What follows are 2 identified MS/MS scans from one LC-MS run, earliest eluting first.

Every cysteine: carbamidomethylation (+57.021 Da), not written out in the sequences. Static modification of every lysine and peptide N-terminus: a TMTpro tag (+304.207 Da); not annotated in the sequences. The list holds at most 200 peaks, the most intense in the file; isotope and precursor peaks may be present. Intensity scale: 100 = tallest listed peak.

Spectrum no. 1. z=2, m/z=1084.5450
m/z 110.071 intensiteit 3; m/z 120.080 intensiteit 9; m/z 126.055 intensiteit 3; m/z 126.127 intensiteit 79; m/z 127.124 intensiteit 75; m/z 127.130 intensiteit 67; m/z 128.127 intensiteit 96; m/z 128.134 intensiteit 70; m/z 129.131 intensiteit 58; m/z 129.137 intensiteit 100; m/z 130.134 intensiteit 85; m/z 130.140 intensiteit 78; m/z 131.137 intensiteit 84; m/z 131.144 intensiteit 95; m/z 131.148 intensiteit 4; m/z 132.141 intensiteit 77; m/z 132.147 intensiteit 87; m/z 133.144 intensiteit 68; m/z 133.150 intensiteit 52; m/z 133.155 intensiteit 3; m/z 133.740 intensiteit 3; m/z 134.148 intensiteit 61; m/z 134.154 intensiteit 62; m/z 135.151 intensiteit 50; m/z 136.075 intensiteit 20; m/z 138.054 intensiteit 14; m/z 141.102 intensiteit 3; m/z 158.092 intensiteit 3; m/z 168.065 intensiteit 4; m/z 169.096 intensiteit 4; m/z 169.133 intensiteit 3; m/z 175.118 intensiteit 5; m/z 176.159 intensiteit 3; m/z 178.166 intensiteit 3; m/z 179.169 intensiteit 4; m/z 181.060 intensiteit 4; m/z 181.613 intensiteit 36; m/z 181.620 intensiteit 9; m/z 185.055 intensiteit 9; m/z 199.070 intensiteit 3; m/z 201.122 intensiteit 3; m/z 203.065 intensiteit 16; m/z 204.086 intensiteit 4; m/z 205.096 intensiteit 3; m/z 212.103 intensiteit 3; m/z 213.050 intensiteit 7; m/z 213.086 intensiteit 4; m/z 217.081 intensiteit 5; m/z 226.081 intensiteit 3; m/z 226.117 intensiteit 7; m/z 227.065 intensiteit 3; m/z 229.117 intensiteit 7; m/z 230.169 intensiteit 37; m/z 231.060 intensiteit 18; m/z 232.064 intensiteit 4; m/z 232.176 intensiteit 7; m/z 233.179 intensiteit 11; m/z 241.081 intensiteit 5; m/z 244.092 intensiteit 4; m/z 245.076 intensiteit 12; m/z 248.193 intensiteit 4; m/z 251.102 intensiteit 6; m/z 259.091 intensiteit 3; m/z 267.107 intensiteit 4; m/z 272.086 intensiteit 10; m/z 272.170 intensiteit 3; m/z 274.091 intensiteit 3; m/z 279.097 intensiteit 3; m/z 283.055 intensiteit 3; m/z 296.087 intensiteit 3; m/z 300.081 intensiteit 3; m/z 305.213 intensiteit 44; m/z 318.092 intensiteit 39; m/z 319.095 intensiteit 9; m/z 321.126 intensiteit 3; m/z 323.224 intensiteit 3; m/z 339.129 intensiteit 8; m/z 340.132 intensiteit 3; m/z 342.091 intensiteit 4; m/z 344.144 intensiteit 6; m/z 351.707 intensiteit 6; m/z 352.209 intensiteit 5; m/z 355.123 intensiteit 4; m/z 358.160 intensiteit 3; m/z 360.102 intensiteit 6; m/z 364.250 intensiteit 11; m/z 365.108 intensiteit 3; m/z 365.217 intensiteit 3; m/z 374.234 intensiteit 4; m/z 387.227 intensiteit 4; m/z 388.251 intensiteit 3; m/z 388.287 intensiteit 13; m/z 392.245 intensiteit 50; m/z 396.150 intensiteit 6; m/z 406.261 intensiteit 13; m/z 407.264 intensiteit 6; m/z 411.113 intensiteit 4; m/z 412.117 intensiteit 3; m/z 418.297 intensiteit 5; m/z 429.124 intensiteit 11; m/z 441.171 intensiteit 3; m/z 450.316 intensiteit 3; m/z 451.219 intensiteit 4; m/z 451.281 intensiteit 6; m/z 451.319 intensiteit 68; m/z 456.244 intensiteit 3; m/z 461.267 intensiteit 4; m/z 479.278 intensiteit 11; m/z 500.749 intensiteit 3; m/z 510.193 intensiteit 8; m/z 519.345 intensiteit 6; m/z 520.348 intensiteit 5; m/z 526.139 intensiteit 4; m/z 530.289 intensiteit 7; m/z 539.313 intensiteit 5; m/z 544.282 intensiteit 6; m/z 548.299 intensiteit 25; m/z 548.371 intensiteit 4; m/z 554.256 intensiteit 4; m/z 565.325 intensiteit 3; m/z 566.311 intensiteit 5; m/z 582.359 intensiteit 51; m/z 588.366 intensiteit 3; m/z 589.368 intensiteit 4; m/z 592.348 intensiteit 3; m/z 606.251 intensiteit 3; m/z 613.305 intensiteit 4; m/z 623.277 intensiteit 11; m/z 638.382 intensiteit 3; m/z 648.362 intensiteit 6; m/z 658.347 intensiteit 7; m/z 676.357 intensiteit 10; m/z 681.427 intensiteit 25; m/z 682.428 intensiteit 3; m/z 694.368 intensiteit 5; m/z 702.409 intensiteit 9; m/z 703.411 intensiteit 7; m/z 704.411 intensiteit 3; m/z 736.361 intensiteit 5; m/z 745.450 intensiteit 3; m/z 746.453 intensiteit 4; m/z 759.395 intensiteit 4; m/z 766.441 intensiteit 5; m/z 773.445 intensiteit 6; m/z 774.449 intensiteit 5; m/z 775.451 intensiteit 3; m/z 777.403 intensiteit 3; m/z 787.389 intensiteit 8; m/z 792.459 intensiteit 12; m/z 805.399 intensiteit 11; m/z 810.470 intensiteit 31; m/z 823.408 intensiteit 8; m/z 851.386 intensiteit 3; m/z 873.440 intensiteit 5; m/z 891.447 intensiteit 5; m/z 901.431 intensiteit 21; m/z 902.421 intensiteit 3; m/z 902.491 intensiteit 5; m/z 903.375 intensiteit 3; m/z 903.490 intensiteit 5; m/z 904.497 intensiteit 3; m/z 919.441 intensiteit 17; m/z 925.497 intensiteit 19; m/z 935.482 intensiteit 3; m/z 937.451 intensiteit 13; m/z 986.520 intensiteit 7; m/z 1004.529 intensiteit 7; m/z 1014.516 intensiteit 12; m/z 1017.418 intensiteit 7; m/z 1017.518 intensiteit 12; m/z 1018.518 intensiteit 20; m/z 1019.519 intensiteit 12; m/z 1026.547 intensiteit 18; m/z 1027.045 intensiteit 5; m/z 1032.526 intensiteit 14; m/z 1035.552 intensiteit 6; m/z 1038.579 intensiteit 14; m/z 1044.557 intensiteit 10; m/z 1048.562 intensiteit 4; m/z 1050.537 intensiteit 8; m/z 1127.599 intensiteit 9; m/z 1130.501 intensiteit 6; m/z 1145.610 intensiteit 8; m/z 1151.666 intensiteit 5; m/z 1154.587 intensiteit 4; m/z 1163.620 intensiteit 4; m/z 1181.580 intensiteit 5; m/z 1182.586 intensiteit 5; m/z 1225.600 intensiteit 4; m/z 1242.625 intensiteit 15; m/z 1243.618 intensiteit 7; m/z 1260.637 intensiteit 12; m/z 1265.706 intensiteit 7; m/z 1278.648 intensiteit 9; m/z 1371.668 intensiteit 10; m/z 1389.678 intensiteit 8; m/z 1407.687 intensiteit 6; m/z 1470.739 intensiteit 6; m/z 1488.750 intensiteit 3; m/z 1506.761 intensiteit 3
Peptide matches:
1. SSS[Phospho]QENLLDEVMK | 0.98
Precursor mass error: +1.2 ppm | Intensity explained: 65% | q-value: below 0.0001 | Organism: Homo sapiens | Measured neutral mass: 2167.075 Da
Peak assignments: 126.127 -> reporter, 127.124 -> reporter, 127.130 -> reporter, 128.127 -> reporter, 128.134 -> reporter, 129.131 -> reporter, 129.137 -> reporter, 130.134 -> reporter, 130.140 -> reporter, 131.137 -> reporter, 131.144 -> reporter, 131.148 -> reporter, 132.141 -> reporter, 132.147 -> reporter, 133.144 -> reporter, 133.150 -> reporter, 133.155 -> reporter, 134.148 -> reporter, 134.154 -> reporter, 135.151 -> reporter, 305.213 -> intact tag, 344.144 -> int. DEV, 358.160 -> int. LDE, 364.250 -> a1+, 392.245 -> b1+, 451.281 -> a2+, 451.319 -> y1+, 456.244 -> int. NLLD, 461.267 -> b2-H2O+, 479.278 -> b2+, 548.299 -> b3-H3PO4+, 582.359 -> y2+, 676.357 -> b4-H3PO4+, 681.427 -> y3+, 682.428 -> y3+ M+1, 792.459 -> y4-H2O+, 805.399 -> b5-H3PO4+, 810.470 -> y4+, 903.375 -> b5+, 919.441 -> b6-H3PO4+, 925.497 -> y5+, 1017.418 -> b6+, 1032.526 -> b7-H3PO4+, 1035.552 -> prec-H3PO4++, 1038.579 -> y6+, 1130.501 -> b7+, 1145.610 -> b8-H3PO4+, 1151.666 -> y7+, 1260.637 -> b9-H3PO4+, 1265.706 -> y8+, 1389.678 -> b10-H3PO4+, 1488.750 -> b11-H3PO4+

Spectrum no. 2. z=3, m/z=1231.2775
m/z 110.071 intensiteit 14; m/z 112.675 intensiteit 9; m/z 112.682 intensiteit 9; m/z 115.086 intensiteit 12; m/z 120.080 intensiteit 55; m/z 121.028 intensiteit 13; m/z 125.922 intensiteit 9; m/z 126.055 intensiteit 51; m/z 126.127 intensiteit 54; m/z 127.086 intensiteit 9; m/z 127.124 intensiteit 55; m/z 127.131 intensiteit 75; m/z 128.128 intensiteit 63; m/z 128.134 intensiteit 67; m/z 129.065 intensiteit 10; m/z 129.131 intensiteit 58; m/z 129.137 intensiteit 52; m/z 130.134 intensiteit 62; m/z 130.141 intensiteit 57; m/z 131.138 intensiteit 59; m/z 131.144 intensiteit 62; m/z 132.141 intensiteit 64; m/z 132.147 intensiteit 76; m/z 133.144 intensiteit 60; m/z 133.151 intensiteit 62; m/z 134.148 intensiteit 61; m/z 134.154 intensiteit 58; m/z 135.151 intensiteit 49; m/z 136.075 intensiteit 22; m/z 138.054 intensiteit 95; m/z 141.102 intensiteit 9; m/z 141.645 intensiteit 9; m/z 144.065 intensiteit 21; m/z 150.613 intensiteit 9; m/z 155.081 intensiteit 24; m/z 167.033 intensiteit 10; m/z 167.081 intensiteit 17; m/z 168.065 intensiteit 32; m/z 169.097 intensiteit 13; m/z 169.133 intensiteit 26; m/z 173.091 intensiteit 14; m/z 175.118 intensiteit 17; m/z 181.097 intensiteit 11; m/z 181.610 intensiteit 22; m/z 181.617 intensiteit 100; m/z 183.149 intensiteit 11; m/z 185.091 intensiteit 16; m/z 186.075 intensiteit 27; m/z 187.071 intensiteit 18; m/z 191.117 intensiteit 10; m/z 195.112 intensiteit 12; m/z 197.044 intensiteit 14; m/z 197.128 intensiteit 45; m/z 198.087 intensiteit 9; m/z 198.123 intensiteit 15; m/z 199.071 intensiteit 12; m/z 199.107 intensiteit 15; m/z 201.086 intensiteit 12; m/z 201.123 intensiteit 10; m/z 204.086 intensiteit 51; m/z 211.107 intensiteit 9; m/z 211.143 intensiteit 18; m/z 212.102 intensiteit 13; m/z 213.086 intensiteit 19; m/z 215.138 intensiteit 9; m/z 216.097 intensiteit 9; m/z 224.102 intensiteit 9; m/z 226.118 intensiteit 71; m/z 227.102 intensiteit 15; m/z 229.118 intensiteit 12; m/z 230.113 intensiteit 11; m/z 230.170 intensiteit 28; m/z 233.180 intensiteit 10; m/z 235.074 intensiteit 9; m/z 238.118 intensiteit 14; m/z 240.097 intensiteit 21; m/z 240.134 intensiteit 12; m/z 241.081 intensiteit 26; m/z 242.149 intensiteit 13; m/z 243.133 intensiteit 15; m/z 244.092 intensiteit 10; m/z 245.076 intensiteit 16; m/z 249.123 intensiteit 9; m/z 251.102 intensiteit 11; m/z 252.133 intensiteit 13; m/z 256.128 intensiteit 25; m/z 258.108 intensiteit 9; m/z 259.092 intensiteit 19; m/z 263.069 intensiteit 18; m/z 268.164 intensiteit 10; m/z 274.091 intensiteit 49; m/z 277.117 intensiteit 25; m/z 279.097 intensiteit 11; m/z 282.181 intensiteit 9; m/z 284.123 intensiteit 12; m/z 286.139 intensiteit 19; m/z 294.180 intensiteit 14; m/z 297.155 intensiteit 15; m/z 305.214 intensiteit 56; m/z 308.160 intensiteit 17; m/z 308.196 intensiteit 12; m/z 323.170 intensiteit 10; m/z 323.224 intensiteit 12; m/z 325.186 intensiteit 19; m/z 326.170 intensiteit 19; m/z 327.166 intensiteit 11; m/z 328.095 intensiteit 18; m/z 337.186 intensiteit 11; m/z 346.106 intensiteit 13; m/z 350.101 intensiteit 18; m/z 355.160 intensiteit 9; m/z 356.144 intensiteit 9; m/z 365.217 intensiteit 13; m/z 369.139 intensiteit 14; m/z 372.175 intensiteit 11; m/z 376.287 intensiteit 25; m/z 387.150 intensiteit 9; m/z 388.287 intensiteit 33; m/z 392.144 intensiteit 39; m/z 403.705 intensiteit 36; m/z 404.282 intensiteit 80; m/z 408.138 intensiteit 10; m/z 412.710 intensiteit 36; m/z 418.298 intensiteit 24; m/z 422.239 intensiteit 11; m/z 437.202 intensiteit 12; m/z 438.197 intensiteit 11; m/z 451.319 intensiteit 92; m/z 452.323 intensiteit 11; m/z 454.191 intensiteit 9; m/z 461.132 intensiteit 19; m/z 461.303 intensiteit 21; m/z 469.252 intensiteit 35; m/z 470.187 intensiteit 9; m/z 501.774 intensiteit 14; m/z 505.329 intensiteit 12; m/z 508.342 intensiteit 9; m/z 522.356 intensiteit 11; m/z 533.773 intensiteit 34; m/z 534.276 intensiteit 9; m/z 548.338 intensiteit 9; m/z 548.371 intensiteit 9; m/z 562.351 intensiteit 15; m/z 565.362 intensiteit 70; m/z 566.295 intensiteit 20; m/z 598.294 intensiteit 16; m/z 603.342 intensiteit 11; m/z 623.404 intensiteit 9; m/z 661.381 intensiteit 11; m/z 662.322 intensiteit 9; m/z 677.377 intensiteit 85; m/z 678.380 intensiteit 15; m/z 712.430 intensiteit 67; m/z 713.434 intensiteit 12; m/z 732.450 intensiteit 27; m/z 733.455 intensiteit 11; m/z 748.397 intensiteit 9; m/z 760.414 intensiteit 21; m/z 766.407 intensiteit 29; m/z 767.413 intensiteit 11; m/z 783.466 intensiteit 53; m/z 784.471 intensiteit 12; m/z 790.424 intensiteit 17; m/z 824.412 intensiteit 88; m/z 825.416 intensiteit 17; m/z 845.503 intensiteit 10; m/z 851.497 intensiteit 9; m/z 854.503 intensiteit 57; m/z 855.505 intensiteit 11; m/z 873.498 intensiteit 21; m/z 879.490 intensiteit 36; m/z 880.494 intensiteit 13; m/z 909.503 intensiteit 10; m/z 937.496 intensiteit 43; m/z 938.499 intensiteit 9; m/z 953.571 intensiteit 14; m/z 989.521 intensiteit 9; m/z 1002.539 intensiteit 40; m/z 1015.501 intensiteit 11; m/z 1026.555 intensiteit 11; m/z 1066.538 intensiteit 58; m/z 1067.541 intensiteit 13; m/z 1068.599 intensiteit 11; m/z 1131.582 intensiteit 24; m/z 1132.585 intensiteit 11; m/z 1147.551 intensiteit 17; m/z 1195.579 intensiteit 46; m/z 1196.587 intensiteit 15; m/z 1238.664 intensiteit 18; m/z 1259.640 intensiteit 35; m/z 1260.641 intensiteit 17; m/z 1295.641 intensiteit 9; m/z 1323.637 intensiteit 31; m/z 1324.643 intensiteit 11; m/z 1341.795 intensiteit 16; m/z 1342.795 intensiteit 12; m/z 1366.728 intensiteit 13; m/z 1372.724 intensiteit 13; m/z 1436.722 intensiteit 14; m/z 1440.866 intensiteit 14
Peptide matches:
1. VGTDM[Oxidation]LEEQITAFEDYVQSM[Oxidation]DVAAFNK | 0.99
Precursor mass error: +4.8 ppm | Intensity explained: 53% | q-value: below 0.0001 | Organism: Homo sapiens | Measured neutral mass: 3690.811 Da
Peak assignments: 120.080 -> imm(F), 126.127 -> reporter, 127.124 -> reporter, 127.131 -> reporter, 128.128 -> reporter, 128.134 -> reporter, 129.131 -> reporter, 129.137 -> reporter, 130.134 -> reporter, 130.141 -> reporter, 131.138 -> reporter, 131.144 -> reporter, 132.141 -> reporter, 132.147 -> reporter, 133.144 -> reporter, 133.151 -> reporter, 134.148 -> reporter, 134.154 -> reporter, 135.151 -> reporter, 136.075 -> imm(Y), 242.149 -> int. VAA, 286.139 -> int. DVA, 305.214 -> intact tag, 350.101 -> int. SM[Oxidation]D, 369.139 -> int. EEQ-H2O, 372.175 -> int. LEE, 376.287 -> a1+, 387.150 -> int. EEQ, 392.144 -> int. FED, 404.282 -> b1+, 408.138 -> int. EDY, 451.319 -> y1+, 452.323 -> y1+ M+1, 461.303 -> b2+, 548.338 -> y2-NH3+, 562.351 -> b3+, 565.362 -> y2+, 677.377 -> b4+, 678.380 -> b4+ M+1, 712.430 -> y3+, 713.434 -> y3+ M+1, 760.414 -> b5-CH4SO+, 783.466 -> y4+, 784.471 -> y4+ M+1, 824.412 -> b5+, 825.416 -> b5+ M+1, 854.503 -> y5+, 855.505 -> y5+ M+1, 873.498 -> b6-CH4SO+, 909.503 -> a6+, 937.496 -> b6+, 938.499 -> b6+ M+1, 953.571 -> y6+, 1002.539 -> b7-CH4SO+, 1066.538 -> b7+, 1067.541 -> b7+ M+1, 1068.599 -> y7+, 1131.582 -> b8-CH4SO+, 1132.585 -> b8-CH4SO+ M+1, 1195.579 -> b8+, 1196.587 -> b8+ M+1, 1238.664 -> y9-CH4SO+, 1259.640 -> b9-CH4SO+, 1260.641 -> b9-CH4SO+ M+1, 1295.641 -> a9+, 1323.637 -> b9+, 1324.643 -> b9+ M+1, 1366.728 -> y10-CH4SO+, 1372.724 -> b10-CH4SO+, 1436.722 -> b10+

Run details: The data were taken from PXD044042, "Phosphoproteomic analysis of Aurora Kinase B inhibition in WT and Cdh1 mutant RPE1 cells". Organism of origin: Homo sapiens. The study asks how inhibition of Aurora kinase B with barasertib changes protein phosphorylation in wild-type and Cdh1 mutant RPE1 cells. Conditions were multiplexed with TMT16 labelling, and phosphopeptides were enriched and analysed; both runs hold the pooled labelled mix. The sample: strain: RPE1; material: cells; tmt mix: wild type and Cdh1 mutant, barasertib and untreated. Digestion enzyme: trypsin. Mass spectrometer Orbitrap Eclipse, fragmentation HCD.